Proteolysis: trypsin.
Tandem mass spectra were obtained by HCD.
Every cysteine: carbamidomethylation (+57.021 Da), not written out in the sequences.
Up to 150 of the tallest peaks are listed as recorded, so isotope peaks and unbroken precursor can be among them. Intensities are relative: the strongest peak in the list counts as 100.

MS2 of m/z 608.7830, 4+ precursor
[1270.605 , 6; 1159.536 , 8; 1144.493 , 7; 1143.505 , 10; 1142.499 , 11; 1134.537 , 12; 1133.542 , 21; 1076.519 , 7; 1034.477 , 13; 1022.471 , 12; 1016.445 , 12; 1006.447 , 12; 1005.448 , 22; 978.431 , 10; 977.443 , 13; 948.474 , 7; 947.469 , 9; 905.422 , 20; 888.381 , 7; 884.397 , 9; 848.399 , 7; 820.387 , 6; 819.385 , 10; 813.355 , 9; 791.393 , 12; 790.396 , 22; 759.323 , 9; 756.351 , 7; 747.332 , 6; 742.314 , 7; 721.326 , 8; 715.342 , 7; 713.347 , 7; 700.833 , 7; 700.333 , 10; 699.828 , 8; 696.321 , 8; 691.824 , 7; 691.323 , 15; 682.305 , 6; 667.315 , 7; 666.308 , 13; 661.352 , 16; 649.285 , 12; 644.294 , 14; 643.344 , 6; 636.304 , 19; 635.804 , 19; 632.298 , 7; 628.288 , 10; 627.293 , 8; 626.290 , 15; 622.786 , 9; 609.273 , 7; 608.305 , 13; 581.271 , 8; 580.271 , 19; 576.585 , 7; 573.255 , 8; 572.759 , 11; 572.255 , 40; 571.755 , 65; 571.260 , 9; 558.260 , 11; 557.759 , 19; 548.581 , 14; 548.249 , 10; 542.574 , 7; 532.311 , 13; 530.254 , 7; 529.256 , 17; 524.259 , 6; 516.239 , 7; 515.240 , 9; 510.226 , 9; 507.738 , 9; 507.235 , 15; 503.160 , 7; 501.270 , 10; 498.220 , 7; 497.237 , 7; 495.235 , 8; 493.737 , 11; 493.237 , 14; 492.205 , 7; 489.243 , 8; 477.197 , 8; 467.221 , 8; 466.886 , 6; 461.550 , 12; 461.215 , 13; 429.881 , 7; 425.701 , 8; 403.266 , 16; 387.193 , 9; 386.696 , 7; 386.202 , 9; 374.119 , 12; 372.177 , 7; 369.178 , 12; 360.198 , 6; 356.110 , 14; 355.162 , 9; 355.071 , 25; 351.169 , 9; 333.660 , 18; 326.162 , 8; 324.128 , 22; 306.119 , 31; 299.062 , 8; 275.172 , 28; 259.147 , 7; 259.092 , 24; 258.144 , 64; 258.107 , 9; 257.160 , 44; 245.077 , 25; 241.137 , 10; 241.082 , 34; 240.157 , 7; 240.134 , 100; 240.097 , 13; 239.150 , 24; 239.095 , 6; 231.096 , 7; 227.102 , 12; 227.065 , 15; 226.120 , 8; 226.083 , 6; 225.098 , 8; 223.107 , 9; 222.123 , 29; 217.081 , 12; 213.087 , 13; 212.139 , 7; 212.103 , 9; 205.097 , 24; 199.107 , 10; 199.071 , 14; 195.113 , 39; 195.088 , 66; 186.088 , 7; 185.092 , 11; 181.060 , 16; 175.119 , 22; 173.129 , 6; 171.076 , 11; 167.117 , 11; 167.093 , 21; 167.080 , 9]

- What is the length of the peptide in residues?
  Peptide length = 19 residues.

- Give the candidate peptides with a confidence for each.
  HGEWRPSYEKQEDEEEKQK (99%)

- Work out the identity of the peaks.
  a2 at 167.093; b2 at 195.088; y2-H2O at 257.160; y2-NH3 at 258.144; y2-NH3 iso1 at 259.147; y2 at 275.172; b3-H2O at 306.119; b3 at 324.128; b5^2 at 333.660; internal EDE-H2O at 356.110; internal EDE at 374.119; internal EKQ at 386.202; y6-H2O^2 at 386.696; y6-NH3^2 at 387.193; y3 at 403.266; b7^2 at 425.701; b11^3 at 466.886; b11^3 iso1 at 467.221; internal PSYE at 477.197; b4-H2O at 492.205; b8-H2O^2 at 498.220; internal EDEE at 503.160; b8^2 at 507.235; b8^2 iso1 at 507.738; internal GEWR at 529.256; internal GEWR iso1 at 530.254; y4 at 532.311; b13^3 at 548.249; b13^3 iso1 at 548.581; b9^2 at 571.755; b9^2 iso1 at 572.255; b9^2 iso2 at 572.759; b9^2 iso3 at 573.255; b10^2 at 635.804; b10^2 iso1 at 636.304; y5-H2O at 643.344; b5-NH3 at 649.285; y5 at 661.352; b5 at 666.308; b5 iso1 at 667.315; b11-NH3^2 at 691.323; b11-NH3^2 iso1 at 691.824; b11^2 at 699.828; b11^2 iso1 at 700.333; b11^2 iso2 at 700.833; y6 at 790.396; y6 iso1 at 791.393; b13-NH3^2 at 813.355; y7 at 905.422; y8-H2O at 1016.445; y8 at 1034.477; b9 at 1142.499; b9 iso1 at 1143.505; b10 at 1270.605

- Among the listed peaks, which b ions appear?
  b2, b3, b5, b7, b8, b9, b10, b11 and b13.

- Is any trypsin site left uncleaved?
  Number missed: 2, directly after K10 and K17.

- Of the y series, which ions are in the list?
  y2, y3, y4, y5, y6, y7 and y8.